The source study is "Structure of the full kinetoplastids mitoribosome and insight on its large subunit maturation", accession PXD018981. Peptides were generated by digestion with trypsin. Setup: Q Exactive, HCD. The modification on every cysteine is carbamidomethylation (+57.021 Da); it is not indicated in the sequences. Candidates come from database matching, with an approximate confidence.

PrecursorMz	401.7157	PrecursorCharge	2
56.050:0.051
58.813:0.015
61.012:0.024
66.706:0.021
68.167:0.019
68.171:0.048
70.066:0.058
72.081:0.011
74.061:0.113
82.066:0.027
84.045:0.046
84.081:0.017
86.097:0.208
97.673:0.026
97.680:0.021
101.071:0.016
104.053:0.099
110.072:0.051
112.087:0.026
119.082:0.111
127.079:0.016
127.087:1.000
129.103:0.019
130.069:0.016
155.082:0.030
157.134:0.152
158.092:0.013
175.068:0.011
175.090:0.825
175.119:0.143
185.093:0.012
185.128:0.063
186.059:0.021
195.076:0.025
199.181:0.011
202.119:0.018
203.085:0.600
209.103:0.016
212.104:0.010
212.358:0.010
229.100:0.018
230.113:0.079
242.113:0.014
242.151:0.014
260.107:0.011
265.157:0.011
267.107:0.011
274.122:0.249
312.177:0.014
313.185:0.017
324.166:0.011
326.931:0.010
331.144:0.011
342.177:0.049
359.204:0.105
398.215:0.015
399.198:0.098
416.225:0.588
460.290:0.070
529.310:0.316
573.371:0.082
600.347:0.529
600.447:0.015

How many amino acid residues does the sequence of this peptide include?
Peptide length = 8 residues.

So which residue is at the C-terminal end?
Residue: arginine (R).

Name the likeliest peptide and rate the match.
{"AMALGPSR": "99%"}

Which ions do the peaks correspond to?
| m/z | ion |
|---|---|
| 70.066 | Imm-P |
| 86.097 | Imm-L/I |
| 104.053 | Imm-M |
| 112.087 | Imm-R-NH3 |
| 127.087 | internal GP-CO |
| 155.082 | internal GP |
| 157.134 | internal AL-CO |
| 158.092 | y1-NH3 |
| 175.090 | a2 |
| 175.119 | y1 |
| 185.093 | internal PS |
| 185.128 | internal AL |
| 203.085 | b2 |
| 242.113 | internal GPS |
| 242.151 | internal ALG |
| 265.157 | y5 2+ |
| 274.122 | b3 |
| 342.177 | y3-NH3 |
| 359.204 | y3 |
| 398.215 | y4-H2O |
| 399.198 | y4-NH3 |
| 416.225 | y4 |
| 529.310 | y5 |
| 600.347 | y6 |

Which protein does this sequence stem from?
Uncharacterized protein (LtaPh_2409100, A0A640KI98, Leishmania tarentolae), residues 365 to 372.

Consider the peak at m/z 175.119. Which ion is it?
Ion y1 is the peak at m/z 175.119: the last residue (R), charge 1+.

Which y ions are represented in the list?
y1, y3, y4, y5 and y6.